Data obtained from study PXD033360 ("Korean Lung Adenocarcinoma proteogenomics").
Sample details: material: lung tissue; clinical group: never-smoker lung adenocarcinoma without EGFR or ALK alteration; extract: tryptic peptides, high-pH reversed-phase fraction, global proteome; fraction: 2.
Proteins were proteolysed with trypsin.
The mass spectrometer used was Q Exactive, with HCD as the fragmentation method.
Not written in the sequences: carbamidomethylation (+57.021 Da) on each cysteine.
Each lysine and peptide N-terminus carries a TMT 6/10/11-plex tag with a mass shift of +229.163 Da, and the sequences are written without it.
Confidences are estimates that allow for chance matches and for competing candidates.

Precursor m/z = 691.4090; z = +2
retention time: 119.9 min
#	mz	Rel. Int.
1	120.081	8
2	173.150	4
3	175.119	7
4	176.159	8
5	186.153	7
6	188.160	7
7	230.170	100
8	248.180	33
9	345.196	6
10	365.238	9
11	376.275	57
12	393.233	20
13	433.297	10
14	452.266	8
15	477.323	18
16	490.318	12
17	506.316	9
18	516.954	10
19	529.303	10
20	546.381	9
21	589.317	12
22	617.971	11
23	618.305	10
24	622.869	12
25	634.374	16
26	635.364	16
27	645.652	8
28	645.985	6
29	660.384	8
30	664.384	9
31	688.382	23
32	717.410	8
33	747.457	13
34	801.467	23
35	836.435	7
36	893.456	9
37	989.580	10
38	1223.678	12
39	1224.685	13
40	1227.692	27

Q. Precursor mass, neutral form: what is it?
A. 1380.803 Da = 2 × (m/z − 1.00728).

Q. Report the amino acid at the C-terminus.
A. Lysine (K).

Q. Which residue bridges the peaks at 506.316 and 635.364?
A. Between the peaks lies a gap of 129.048, matching glutamate (E), for which the residue mass is 129.043.

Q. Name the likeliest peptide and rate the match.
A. YLESNGIK (0.99)

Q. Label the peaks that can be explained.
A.
ion	m/z
whole tag	230.170
a1	365.238
y1	376.275
b1	393.233
b2	506.316
y3	546.381
b3	635.364
y5	747.457
b5	836.435
b6	893.456
y7	989.580

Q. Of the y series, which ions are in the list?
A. y1, y3, y5 and y7.

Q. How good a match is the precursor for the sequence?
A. The computed m/z is 691.4082; the error is therefore +1.1 ppm.

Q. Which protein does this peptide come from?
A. Carbamoyl-phosphate synthase [ammonia], mitochondrial (CPS1, P31327), residues 120 to 127.

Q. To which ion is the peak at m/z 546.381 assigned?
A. For m/z 546.381, the assignment is y3: the last 3 residues (GIK), charge 1+.